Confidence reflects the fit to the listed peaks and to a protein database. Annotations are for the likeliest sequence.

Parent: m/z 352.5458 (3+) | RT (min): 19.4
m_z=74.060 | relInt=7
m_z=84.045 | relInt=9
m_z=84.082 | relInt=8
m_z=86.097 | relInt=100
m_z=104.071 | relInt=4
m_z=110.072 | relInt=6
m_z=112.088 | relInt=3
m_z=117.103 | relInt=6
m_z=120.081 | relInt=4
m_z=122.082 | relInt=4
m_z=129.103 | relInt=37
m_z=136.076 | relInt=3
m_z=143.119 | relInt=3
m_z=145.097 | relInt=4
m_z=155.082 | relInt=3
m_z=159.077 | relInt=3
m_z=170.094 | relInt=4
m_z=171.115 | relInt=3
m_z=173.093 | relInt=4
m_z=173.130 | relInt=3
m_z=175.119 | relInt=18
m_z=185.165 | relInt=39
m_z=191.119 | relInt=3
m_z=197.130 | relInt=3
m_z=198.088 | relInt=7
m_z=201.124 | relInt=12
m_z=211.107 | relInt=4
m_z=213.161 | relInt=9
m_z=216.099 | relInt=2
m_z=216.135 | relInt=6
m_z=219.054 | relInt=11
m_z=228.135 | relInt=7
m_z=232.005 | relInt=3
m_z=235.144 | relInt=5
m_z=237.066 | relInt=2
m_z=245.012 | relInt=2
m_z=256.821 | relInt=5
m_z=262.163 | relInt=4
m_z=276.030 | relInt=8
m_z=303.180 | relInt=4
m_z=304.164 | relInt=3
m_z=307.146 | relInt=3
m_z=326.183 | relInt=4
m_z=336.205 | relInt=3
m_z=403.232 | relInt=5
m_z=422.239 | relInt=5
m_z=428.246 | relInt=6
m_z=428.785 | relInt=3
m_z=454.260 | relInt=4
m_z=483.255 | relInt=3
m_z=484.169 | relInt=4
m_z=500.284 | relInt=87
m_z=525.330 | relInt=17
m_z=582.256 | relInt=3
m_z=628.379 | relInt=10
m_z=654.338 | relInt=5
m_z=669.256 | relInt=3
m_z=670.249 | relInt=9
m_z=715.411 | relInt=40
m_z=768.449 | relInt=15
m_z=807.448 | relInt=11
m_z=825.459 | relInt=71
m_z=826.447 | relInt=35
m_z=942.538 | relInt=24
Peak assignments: y1 175.119, y2 304.164, y3 403.232, y4 500.284, y5 628.379, y6 715.411, y7++ 422.239, y8 942.538, b2 213.161, y4-NH3 483.255, y7-H2O 825.459, y7-NH3 826.447, a2 185.165, int(PV) 197.130, int(QS-H2O) 198.088, int(QS) 216.099, int(SK) 216.135, int(VQ) 228.135, Imm-E-H2O 84.045, Imm-K-NH3 84.082, Imm-L/I 86.097, Imm-R-NH3 112.088
Rank 1: IVQSKPVER
Chance of being right: 0.99
Molecular formula: C46H82N14O14
Calculated mass: 1054.6135 Da
Share of listed intensity explained: 67%
Bond coverage: 8 of 8
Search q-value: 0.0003
Protein match: Protein phosphatase Slingshot homolog 2 (SSH2, Q76I76)
Location: 1333-1341
Species: Homo sapiens
Order taken from the database: none

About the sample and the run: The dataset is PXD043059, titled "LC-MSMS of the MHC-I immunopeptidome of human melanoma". The material is from Homo sapiens. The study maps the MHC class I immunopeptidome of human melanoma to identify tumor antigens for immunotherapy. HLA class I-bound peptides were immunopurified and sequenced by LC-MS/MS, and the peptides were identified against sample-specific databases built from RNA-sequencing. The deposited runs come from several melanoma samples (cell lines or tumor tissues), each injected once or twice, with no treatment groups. No protease was used to prepare these peptides. Run on orbitrap.